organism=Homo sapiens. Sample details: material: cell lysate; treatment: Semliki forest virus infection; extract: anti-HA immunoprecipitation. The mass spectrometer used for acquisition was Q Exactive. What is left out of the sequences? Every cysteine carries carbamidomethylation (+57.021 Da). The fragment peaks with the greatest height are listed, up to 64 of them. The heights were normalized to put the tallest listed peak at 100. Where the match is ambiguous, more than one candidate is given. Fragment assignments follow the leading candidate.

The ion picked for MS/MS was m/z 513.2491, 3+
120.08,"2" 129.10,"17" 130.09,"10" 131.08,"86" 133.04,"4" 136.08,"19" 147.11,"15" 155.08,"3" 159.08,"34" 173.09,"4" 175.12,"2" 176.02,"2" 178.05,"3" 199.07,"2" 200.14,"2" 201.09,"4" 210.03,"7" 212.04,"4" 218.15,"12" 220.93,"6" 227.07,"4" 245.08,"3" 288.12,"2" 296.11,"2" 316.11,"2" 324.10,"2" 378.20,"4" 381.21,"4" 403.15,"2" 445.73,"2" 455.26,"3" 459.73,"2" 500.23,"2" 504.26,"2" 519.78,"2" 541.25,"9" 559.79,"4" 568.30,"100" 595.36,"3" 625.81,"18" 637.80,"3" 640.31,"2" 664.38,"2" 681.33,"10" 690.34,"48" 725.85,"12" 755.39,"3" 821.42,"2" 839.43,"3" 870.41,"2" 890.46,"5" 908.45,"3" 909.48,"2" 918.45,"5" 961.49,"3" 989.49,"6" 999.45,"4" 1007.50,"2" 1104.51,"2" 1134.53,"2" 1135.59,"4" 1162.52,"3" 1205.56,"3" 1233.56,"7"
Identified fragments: 147.11 -> y1 +K | 218.15 -> y2 +A | 381.21 -> y3 +Y | 541.25 -> y4 +C | 640.31 -> y5 +V | 455.26 -> y7(2+) +RL | 519.78 -> y8(2+) +E | 1135.59 -> y9 +P | 568.30 -> y9(2+) | 625.81 -> y10(2+) +D | 690.34 -> y11(2+) +E | 725.85 -> y12(2+) +A | 159.08 -> b2 +SA | 288.12 -> b3 +E | 403.15 -> b4 +D | 129.10 -> y1-H2O | 130.09 -> y1-NH3 | 200.14 -> y2-H2O | 559.79 -> y9-NH3(2+) | 681.33 -> y11-H2O(2+) | 131.08 -> a2 | 173.09 -> int(AE-CO) | 201.09 -> int(AE) | 227.07 -> int(ED-H2O) | 245.08 -> int(ED) | 296.11 -> int(CY-CO) | 316.11 -> int(AED) | 324.10 -> int(CY) | 595.36 -> int(PERLV) | 755.39 -> int(PERLVC) | 133.04 -> immonium C(cam) | 136.08 -> immonium Y
What it could be:
* SAEDPERLVCYAK, probability 0.99
Molecular formula: C65H104N18O23S | Backbone bonds with an ion: 11 of 12 | Order not shown by the fragments: R7-L8